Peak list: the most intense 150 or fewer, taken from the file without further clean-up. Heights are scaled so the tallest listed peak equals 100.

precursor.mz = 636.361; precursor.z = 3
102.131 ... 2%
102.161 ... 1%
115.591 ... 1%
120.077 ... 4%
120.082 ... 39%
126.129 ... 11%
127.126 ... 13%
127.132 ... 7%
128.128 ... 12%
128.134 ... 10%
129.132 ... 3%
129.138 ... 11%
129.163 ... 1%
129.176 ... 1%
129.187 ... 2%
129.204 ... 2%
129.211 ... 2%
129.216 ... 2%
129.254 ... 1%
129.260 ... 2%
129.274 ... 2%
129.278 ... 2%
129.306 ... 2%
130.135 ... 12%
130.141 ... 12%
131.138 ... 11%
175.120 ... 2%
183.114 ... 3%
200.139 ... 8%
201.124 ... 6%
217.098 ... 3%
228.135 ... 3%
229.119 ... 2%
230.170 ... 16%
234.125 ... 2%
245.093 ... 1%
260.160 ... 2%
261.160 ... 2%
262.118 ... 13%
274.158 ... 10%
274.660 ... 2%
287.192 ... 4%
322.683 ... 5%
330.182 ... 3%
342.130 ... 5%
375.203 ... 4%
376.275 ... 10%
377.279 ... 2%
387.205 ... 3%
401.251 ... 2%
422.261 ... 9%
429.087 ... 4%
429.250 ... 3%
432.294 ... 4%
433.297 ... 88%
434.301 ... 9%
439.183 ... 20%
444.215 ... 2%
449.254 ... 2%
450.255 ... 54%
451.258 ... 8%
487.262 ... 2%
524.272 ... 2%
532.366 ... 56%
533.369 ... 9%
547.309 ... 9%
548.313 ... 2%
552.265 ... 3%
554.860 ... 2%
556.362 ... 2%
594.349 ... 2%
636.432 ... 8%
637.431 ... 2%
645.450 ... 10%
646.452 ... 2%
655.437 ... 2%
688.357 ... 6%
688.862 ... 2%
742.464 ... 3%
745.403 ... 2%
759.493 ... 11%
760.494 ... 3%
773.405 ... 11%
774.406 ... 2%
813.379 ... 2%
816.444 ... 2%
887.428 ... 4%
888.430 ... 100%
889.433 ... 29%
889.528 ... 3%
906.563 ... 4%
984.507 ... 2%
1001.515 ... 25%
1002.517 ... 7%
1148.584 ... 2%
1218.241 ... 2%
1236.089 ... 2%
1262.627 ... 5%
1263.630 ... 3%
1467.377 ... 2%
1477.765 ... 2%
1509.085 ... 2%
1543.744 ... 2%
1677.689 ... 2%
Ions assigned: 376.275 [y1], 433.297 [y2], 532.366 [y3], 645.450 [y4], 759.493 [y5], 906.563 [y6], 287.192 [b1], 450.255 [b2], 547.309 [b3], 773.405 [b5], 888.430 [b6], 1001.515 [b7], 1148.584 [b8], 1262.627 [b9], 742.464 [y5-17], 889.528 [y6-17], 422.261 [a2], 200.139 [int(NL-28)], 201.124 [int(DI-28)], 228.135 [int(NL)], 229.119 [int(DI)], 234.125 [int(FN-28)], 261.160 [int(IF)], 262.118 [int(FN)], 342.130 [int(PED)], 375.203 [int(IFN)], 439.183 [int(PPED)], 552.265 [int(PPEDI)], 120.082 [imm. F], 230.170 [whole tag], 126.129 [reporter ion], 127.126 [reporter ion], 127.132 [reporter ion], 128.128 [reporter ion], 128.134 [reporter ion], 129.132 [reporter ion], 129.138 [reporter ion], 130.135 [reporter ion], 130.141 [reporter ion], 131.138 [reporter ion], 377.279 [y1 13C], 434.301 [y2 13C], 451.258 [b2 13C], 533.369 [y3 13C], 548.313 [b3 13C], 646.452 [y4 13C], 760.494 [y5 13C], 774.406 [b5 13C], 889.433 [b6 13C], 1002.517 [b7 13C], 1263.630 [b9 13C]
Best candidate: (tmt)-GYPPEDIFNLVGK(tmt)
Posterior probability: 99%
PTMs: a TMT 6/10/11-plex tag on the N-terminus and a TMT 6/10/11-plex tag on K13 | Elemental formula: C84[13C]8H141N17[15N]2O24 | Monoisotopic mass: 1906.0606 Da | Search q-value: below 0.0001 | Residues the ladder does not order: P4-E5

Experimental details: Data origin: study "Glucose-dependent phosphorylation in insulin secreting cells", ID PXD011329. The sample under study is from Rattus norvegicus. Sample details: strain: INS-1E; material: cell lysate; medium: Krebs-Ringer bicarbonate HEPES buffer; multiplexed conditions: high glucose 16.7 mM and low glucose 2.5 mM at 5, 30 and 60 min. Cleaved with trypsin. For these measurements the instrument was LTQ Orbitrap Elite.